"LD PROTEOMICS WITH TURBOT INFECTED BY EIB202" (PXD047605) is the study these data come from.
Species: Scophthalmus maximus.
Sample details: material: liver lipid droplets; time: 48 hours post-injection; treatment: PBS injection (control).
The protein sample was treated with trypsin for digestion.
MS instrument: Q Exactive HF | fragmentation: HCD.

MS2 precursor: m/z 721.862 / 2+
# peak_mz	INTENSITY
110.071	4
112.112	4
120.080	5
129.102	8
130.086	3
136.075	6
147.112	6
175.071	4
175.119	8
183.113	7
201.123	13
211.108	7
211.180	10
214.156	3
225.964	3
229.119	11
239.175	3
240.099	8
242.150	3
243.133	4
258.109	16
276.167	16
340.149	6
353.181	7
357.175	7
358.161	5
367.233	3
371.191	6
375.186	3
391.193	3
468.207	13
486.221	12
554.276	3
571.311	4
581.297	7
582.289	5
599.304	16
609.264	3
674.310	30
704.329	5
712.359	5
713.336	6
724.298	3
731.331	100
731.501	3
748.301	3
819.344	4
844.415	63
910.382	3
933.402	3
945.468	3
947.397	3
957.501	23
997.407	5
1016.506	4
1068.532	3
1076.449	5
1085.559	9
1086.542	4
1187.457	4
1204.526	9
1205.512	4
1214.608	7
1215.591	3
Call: EVEQLLGPADDTR, very strong
PTMs: none | Molecular formula: C60H99N17O24 | Calculated mass: 1441.7049 Da | Share of listed intensity explained: 71% | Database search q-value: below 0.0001 | Neutral mass: 1441.709 Da
Identified fragments:
- y7, 731.33
- y8, 844.42
- y6, 674.31
- y9, 957.50
- b5, 599.30
- y2, 276.17
- internal EQ, 258.11
- a2, 201.12
- b4-H2O, 468.21
- b4, 486.22
- b2, 229.12
- y10, 1085.56
- y1, 175.12
- internal EQ-H2O, 240.10
- b5-H2O, 581.30
- internal VEQ, 357.18
- b2-H2O, 211.11
- internal EQL-H2O, 353.18
- y11, 1214.61
- b3-H2O, 340.15
- internal EQL, 371.19
- b3, 358.16
- a5, 571.31
- y3, 391.19
- internal QL, 242.15
- internal QL-CO, 214.16
- y10-NH3, 1068.53